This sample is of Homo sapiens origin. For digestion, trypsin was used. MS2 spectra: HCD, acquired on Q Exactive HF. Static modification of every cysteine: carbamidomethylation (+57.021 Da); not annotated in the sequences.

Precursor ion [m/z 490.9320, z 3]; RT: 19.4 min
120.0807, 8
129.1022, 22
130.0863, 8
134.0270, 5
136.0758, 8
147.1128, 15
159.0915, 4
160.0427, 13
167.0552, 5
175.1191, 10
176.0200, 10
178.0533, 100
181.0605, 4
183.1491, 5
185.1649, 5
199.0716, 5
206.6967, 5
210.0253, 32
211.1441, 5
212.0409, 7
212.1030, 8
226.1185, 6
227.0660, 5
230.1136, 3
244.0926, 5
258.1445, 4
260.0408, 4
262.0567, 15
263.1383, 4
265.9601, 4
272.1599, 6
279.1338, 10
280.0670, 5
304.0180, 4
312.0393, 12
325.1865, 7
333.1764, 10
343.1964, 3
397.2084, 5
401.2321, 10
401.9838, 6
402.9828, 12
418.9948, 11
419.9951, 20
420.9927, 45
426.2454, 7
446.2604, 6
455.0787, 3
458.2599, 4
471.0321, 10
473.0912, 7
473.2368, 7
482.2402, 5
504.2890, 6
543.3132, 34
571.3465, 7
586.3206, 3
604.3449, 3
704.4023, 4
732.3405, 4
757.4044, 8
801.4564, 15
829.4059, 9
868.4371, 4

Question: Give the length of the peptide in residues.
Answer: It has 13 residues.

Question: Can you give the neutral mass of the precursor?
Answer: M = (m/z − 1.00728) × 3 = 1469.774 Da.

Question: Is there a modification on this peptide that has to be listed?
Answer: The answer is no.

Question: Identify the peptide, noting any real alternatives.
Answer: DKTQLQDVPLGEK
Confidence: 99%

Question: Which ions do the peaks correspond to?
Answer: 147.1128 (y1 +K), 333.1764 (y3 +GE), 446.2604 (y4 +L), 543.3132 (y5 +P), 272.1599 (y5(2+)), 757.4044 (y7 +DV), 473.2368 (b4), 586.3206 (b5 +L), 829.4059 (b7 +QD), 129.1022 (y1-18), 130.0863 (y1-17), 258.1445 (y2-18), 868.4371 (y8-17), 226.1185 (b2-18)

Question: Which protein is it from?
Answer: Lysine-specific histone demethylase 2 (KDM1B, Q8NB78), residues 500 to 512.

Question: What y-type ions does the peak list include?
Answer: y1, y3, y4, y5 and y7.